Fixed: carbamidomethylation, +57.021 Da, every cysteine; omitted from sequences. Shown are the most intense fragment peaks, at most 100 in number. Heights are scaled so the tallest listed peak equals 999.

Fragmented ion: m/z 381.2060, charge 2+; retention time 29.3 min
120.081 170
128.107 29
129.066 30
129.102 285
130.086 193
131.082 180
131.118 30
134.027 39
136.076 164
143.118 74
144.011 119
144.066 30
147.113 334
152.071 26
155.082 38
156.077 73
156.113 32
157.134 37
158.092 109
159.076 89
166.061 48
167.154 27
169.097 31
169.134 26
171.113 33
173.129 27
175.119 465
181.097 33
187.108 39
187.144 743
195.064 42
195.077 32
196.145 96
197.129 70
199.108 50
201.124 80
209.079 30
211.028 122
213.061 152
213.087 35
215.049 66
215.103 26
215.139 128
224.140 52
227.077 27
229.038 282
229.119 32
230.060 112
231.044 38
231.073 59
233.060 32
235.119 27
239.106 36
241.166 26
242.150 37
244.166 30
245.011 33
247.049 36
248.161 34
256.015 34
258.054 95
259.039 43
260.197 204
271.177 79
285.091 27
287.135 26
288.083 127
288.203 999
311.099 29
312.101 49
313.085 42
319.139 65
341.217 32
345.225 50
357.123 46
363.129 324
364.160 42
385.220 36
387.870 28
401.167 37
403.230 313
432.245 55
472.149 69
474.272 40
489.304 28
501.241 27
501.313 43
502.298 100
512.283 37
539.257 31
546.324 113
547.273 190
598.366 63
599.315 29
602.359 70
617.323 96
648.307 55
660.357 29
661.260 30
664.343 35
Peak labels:
ion	m/z
y1 +K	147.113
y2 +P	244.166
y4 +TS	432.245
y6 +ES	648.307
y1-18	129.102
y1-17	130.086
a2	215.139
Possible sequences: {"LESTSPK": "75%", "IESTSPK": "15%"}
Precursor neutral mass: 760.397 Da

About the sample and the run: The sample originates from Homo sapiens. The sample: strain: MOLM-14; material: cells; genotype: NRAS G12C; extract: multiplexed kinase inhibitor bead enrichment. Cleaved with trypsin. Measured on Q Exactive HF (HCD).